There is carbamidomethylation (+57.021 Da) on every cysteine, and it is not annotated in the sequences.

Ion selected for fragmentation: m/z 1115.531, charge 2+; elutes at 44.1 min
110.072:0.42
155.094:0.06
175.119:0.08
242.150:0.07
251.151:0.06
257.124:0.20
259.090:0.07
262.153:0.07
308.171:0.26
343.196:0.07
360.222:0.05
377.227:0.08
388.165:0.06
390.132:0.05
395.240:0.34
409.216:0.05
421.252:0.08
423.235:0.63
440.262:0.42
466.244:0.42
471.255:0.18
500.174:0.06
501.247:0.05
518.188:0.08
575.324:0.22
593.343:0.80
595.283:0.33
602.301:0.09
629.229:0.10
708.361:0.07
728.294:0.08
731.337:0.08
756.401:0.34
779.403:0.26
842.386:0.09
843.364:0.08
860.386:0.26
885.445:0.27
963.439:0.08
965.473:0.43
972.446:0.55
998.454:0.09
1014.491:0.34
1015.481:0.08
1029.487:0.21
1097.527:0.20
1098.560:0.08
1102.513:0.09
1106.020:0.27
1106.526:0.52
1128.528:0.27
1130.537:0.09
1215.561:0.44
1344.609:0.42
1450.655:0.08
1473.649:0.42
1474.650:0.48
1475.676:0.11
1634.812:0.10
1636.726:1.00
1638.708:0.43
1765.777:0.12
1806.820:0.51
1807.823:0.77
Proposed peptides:
  ATLHK(carb)YEESYGEALEGFSR: 70%
  (carb)-ATLHKYEESYGEALEGFSR: 20%
The doubt is over which residue is modified.
Peak identities (top candidate):
y1 +R: 175.119
y2 +S: 262.153
y3 +F: 409.216
y4 +G: 466.244
y5 +E: 595.283
y6 +L: 708.361
y7 +A: 779.403
y9 +GE: 965.473
y10 +Y: 1128.528
y11 +S: 1215.561
y12 +E: 1344.609
y13 +E: 1473.649
y14 +Y: 1636.726
y15 +K(carb): 1807.823
y17²⁺ +LH: 1029.487
b4: 423.235
b8: 1015.481
b9 +S: 1102.513
b8-NH3: 998.454
a4: 395.240
parent-H2O²⁺: 1106.526
internal-LH: 251.151
internal-EE: 259.090
immonium H: 110.072
y13 isotope: 1474.650

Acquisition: Biological source: Homo sapiens. For digestion, trypsin was used. Fragmented by HCD.